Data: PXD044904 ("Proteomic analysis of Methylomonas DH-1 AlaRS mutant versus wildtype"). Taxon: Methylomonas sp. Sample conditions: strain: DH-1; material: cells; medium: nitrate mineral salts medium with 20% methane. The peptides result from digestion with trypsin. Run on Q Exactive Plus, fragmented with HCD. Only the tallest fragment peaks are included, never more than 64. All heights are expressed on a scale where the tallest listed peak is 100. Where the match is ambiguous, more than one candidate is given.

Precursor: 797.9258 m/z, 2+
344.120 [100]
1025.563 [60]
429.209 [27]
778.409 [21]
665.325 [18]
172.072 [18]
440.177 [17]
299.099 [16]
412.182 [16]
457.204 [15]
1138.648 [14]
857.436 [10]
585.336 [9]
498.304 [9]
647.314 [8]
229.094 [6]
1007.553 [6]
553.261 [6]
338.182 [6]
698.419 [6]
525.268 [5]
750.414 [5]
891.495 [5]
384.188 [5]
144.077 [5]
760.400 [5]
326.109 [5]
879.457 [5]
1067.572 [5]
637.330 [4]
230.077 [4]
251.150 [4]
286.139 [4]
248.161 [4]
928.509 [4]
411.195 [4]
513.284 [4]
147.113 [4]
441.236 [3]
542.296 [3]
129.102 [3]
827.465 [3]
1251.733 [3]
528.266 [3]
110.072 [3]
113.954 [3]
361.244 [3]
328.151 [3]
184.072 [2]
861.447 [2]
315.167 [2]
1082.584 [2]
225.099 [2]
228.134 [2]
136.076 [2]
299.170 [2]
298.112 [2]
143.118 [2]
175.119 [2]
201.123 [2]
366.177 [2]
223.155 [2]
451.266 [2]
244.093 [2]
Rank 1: [+57.0215]-GGGDILPTELSHITK, 65%
Assigned peaks:
344.120 [100] b4+
1025.563 [60] y9+
429.209 [27] a5+
778.409 [21] none
665.325 [18] internal PTELSH
172.072 [18] b2+
440.177 [17] none
299.099 [16] none
412.182 [16] none
457.204 [15] b5+
1138.648 [14] y10+
857.436 [10] none
585.336 [9] y5+
498.304 [9] y4+
647.314 [8] none
229.094 [6] b3+
1007.553 [6] y9-H2O+
553.261 [6] none
338.182 [6] internal LSH
698.419 [6] y6+
525.268 [5] none
750.414 [5] none
891.495 [5] none
384.188 [5] none
144.077 [5] a2+
760.400 [5] none
326.109 [5] b4-H2O+
879.457 [5] none
1067.572 [5] none
637.330 [4] none
230.077 [4] internal GGD
251.150 [4] internal HI
286.139 [4] internal GDI
248.161 [4] y2+
928.509 [4] y8+
411.195 [4] none
513.284 [4] y9++
147.113 [4] y1+
441.236 [3] internal LPTE
542.296 [3] none
129.102 [3] y1-H2O+
827.465 [3] y7+
1251.733 [3] y11+
528.266 [3] internal PTELS
110.072 [3] immonium H
113.954 [3] none
361.244 [3] y3+
328.151 [3] internal PTE
184.072 [2] none
861.447 [2] none
315.167 [2] none
1082.584 [2] none
225.099 [2] internal SH
228.134 [2] none
136.076 [2] none
299.170 [2] none
298.112 [2] none
143.118 [2] none
175.119 [2] none
201.123 [2] internal LS
366.177 [2] none
223.155 [2] internal HI-CO
451.266 [2] internal LSHI
244.093 [2] none